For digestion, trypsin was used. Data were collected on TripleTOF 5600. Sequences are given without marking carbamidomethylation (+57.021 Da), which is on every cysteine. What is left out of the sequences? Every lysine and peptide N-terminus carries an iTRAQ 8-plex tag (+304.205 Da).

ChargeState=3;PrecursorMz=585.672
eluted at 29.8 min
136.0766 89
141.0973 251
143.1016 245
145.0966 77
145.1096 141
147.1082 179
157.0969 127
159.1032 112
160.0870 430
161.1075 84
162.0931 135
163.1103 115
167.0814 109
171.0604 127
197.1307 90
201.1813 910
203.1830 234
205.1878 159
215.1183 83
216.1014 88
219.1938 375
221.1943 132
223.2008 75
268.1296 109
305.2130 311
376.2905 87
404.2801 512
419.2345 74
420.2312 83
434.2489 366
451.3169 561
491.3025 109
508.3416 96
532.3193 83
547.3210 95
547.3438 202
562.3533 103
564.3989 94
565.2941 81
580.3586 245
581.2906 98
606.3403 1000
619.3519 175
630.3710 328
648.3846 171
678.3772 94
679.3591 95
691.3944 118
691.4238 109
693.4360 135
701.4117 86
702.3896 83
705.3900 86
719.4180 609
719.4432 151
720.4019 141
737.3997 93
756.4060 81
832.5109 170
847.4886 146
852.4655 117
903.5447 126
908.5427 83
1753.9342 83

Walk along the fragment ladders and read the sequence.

The precursor ion at m/z 585.672 carries charge 3+, so its neutral mass is 1753.994 Da.

Here is the y series, read from the C-terminus and starting from water plus a proton (19.018):
y1 451.3169: +432.2991 = K(+304.21)
y2 580.3586: +129.0417 = E
y3 693.4360: +113.0774 = L/I
y5 908.5427: +215.1067 = a gap consistent with N + T, or Q + S
How far from the last y ion to MH+? 846.46 = an unassigned stretch

Starting from a proton (1.007), the b series reads from the N-terminus:
b1 404.2801: +403.2728 = V with the terminal +304.21
b3 606.3403: +202.0602 = a gap consistent with A + M, or D + S
b4 719.4180: +113.0777 = L/I
b5 847.4886: +128.0706 = Q

Sequence with mass gaps: V[gap 202.0602]LQ[gap 215.1067]LEK. L = Leu or Ile.

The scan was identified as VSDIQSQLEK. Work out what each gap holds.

202.0602 Da is SD, whose residues add up to 202.059.
215.1067 Da is SQ, whose residues add up to 215.091.
Whole peptide: calculated 1754.004 Da, measured 1753.994.

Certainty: very strong
Identified fragments:
305.2130	whole tag
376.2905	a1
404.2801	b1
451.3169	y1
562.3533	y2-H2O
580.3586	y2
606.3403	b3
691.4238	a4
693.4360	y3
701.4117	b4-H2O
719.4180	b4
847.4886	b5
908.5427	y5